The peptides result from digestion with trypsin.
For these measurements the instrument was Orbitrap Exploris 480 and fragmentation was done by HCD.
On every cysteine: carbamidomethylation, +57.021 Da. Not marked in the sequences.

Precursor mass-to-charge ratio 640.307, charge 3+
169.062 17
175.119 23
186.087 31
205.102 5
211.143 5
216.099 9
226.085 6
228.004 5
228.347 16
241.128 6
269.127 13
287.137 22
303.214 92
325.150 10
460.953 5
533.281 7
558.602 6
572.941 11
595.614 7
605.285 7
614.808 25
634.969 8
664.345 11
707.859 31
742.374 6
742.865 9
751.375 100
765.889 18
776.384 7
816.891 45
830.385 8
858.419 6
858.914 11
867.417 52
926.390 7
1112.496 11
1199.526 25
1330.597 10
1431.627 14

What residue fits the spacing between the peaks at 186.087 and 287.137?
Gap 101.050: threonine (T), residue mass 101.048.

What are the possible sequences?
ANTMSSVYAESFRGDKR
Confidence: 0.99
Lower-ranked matches: n/a

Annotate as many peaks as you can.
b2-NH3+ at 169.062 | y1+ at 175.119 | b2+ at 186.087 | int NT at 216.099 | b3-H2O+ at 269.127 | b3+ at 287.137 | y2+ at 303.214 | y9++ at 533.281 | y10++ at 614.808 | y11++ at 664.345 | y12++ at 707.859 | y13-H2O++ at 742.374 | y13-NH3++ at 742.865 | y13++ at 751.375 | y14++ at 816.891 | y15-H2O++ at 858.419 | y15-NH3++ at 858.914 | y15++ at 867.417

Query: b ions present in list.
b2 and b3.